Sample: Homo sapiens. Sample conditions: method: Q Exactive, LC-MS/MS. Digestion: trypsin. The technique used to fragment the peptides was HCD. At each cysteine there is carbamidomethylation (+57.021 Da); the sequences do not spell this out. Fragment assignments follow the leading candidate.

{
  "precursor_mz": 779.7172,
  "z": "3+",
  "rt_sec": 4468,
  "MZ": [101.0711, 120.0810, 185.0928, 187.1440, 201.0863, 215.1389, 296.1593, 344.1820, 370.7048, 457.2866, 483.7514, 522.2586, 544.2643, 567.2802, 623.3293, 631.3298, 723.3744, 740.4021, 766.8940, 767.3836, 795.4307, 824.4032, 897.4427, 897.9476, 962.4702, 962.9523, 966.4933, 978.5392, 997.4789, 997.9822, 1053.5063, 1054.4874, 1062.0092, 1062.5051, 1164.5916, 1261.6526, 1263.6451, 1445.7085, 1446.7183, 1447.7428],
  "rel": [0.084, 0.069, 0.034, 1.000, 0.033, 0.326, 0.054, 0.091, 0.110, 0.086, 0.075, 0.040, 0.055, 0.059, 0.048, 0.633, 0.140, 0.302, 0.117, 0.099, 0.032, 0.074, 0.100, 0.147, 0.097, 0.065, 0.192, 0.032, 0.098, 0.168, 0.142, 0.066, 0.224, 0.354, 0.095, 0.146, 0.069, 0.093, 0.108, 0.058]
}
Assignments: y4 at 457.2866; y7 +PGE at 740.4021; y7^2 at 370.7048; y9 +PE at 966.4933; y9^2 at 483.7514; y11 +PT at 1164.5916; y12 +P at 1261.6526; y12^2 at 631.3298; y14^2 +PS at 723.3744; y15^2 +S at 766.8940; y17^2 +FN at 897.4427; y19^2 +AE at 997.4789; y20^2 +E at 1062.0092; b2 +TL at 215.1389; b3 +E at 344.1820; b5 +AE at 544.2643; y20-NH3^2 at 1053.5063; a2 at 187.1440; internal-SP at 185.0928; internal-EA at 201.0863; internal-PPT at 296.1593; internal-PPTPE at 522.2586; Imm-F at 120.0810; y17^2+i at 897.9476; y19^2+i at 997.9822; y20^2+i at 1062.5051
Hits: {"TLEAEFNSPSPPTPEPGEGPRK": 0.90}
PTMs: none
Elemental formula: C102H157N27O36
Precursor error: +0.6 ppm
Intensity explained: 83%
From protein: Shootin-1 (SHTN1, A0MZ66)
Protein positions: 525-546
Residues whose order the peaks leave open: T1-L2, A4-E5, F6-N7, P9-S10, P12-T13, P14-E15, P16-E18, G19-K22